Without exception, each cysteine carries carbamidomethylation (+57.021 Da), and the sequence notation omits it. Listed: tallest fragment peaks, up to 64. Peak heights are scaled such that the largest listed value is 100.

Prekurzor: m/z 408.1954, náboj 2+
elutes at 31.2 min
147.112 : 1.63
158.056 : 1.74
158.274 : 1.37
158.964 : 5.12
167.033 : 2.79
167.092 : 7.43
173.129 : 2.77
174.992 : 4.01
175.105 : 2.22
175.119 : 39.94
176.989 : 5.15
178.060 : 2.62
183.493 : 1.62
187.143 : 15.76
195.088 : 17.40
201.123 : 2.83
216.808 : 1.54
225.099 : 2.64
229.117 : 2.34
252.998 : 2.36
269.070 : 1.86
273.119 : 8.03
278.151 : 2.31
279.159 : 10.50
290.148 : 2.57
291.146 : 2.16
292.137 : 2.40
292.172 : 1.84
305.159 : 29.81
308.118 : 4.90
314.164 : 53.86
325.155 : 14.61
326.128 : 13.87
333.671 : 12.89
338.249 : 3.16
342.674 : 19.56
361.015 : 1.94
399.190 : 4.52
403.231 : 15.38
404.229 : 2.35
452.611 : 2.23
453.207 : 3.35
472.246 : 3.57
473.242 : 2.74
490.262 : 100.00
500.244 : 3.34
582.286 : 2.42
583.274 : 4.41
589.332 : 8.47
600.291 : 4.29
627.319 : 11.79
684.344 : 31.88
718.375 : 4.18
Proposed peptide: MGHSIDR
ID confidence: confident, 99%
PTMs: none | Chemical formula: C32H54N12O11S | Theoretical neutral mass: 814.3756 Da | Share of listed intensity explained: 76% | Bonds covered: 6 of 6 | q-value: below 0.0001
Marked peaks: 175.119 y1 | 290.148 y2 | 403.231 y3 | 490.262 y4 | 627.319 y5 | 314.164 y5 2+ | 684.344 y6 | 342.674 y6 2+ | 326.128 b3 | 273.119 y2-NH3 | 472.246 y4-H2O | 305.159 y5-H2O 2+ | 333.671 y6-H2O 2+ | 308.118 b3-H2O | 399.190 p-H2O 2+ | 167.092 internal-GH-CO | 173.129 internal-SI-CO | 195.088 internal-GH | 201.123 internal-SI | 225.099 internal-HS | 229.117 internal-ID | 453.207 internal-HSID

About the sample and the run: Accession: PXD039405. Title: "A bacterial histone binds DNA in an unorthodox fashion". Conditions of this sample: organism: Bdellovibrio bacteriovorus; material: cells; extract: whole cell extract; method: Q Exactive, HCD, 120 min gradient. Protein cleavage by trypsin. MS2 fragmentation method: HCD.